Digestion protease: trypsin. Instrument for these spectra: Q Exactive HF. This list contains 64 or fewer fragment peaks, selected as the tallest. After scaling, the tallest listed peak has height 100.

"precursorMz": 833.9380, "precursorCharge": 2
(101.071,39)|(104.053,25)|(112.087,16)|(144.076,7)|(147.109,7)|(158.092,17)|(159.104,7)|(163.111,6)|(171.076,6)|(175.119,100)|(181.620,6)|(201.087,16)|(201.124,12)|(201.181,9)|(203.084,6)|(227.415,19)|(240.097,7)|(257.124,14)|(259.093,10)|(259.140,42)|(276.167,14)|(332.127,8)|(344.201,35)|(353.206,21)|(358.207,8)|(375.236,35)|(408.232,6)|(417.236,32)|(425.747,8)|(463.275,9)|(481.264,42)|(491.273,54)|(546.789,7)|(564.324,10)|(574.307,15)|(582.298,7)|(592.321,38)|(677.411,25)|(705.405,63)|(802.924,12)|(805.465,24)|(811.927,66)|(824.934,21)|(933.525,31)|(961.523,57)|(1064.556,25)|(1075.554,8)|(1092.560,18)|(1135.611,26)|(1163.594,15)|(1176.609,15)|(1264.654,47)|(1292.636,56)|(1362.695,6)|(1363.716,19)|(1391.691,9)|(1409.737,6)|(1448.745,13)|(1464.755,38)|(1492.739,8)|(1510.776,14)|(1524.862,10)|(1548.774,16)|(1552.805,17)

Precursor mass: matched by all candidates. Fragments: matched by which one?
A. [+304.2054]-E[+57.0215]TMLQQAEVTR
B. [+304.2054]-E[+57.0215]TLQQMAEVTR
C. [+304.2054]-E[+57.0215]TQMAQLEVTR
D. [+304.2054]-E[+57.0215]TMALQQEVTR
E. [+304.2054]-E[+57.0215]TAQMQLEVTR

Answer: B
Matched b and y ion counts: 12 for A, 14 for B, 11 for C, 11 for D and 11 for E.

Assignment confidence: 0.90
Fragment assignments: 101.07 (imm. Q) | 104.05 (imm. M) | 112.09 (imm. R-NH3) | 158.09 (y1-NH3+) | 175.12 (y1+) | 201.09 (int. AE) | 201.12 (int. VT) | 203.08 (int. MA) | 257.12 (int. QQ) | 259.14 (y2-NH3+) | 276.17 (y2+) | 332.13 (int. MAE) | 358.21 (y3-NH3+) | 375.24 (y3+) | 463.28 (a1+) | 491.27 (b1+) | 564.32 (a2+) | 574.31 (b2-H2O+) | 592.32 (b2+) | 677.41 (a3+) | 705.41 (b3+) | 824.93 (precursor-H2O++) | 933.53 (a5+) | 961.52 (b5+) | 1075.55 (y9+) | 1092.56 (b6+) | 1163.59 (b7+) | 1176.61 (y10+) | 1292.64 (b8+) | 1363.72 (a9+) | 1391.69 (b9+) | 1464.76 (a10+) | 1492.74 (b10+)